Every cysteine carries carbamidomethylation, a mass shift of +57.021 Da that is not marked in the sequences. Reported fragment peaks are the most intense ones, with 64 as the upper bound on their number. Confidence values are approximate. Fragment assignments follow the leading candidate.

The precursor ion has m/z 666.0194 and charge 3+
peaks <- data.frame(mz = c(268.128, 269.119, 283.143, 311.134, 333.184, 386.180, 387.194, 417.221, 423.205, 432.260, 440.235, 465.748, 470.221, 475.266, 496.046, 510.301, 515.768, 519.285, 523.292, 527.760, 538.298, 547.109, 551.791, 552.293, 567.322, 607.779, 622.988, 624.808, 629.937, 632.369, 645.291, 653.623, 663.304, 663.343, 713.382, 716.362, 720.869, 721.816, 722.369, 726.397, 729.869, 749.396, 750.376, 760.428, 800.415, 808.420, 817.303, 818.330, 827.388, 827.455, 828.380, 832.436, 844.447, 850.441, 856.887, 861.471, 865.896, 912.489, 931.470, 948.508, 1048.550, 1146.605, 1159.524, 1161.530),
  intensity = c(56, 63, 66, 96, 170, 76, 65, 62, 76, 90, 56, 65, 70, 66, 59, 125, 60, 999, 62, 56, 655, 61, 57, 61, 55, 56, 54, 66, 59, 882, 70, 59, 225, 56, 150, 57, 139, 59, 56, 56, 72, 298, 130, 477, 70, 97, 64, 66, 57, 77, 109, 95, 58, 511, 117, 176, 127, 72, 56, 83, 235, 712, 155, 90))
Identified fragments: y3+ +TGR (333.184); y4+ +V (432.260); y5+ +S (519.285); y6+ +I (632.369); y7+ +Q (760.428); y8+ +T (861.471); y9+ +S (948.508); y11+ +PT (1146.605); y14++ +PNT (729.869); b4+ (538.298); b6+ +PN (749.396); b7+ +T (850.441); b9+ +PT (1048.550); b15++ (832.436); y8-NH3+ (844.447); y9-NH3+ (931.470); y9-H2O++ (465.748); y14-H2O++ (720.869); b9-H2O++ (515.768); a4+ (510.301)
Ranking:
#1 KYFVPNTPTSTQISVTGR, 99%
Mods: none
Chemical formula: C89H142N24O28
Theoretical neutral mass: 1995.0425 Da
Intensity explained: 64%
Backbone bonds with an ion: 10 of 17
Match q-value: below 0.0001
From protein: Complement C3-like (LOC116042833, A0A8C9X3F2)
Neutral mass: 1995.036 Da
Residues whose order the peaks leave open: K1-V4, P5-N6, P8-T9, T16-R18

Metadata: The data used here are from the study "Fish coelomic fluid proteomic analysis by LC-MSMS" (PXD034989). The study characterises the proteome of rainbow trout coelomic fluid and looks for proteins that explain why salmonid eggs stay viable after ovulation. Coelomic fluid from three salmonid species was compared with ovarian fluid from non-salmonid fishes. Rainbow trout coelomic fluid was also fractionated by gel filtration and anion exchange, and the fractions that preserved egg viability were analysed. For digestion, trypsin was used. The measurements were made on timsTOF Pro.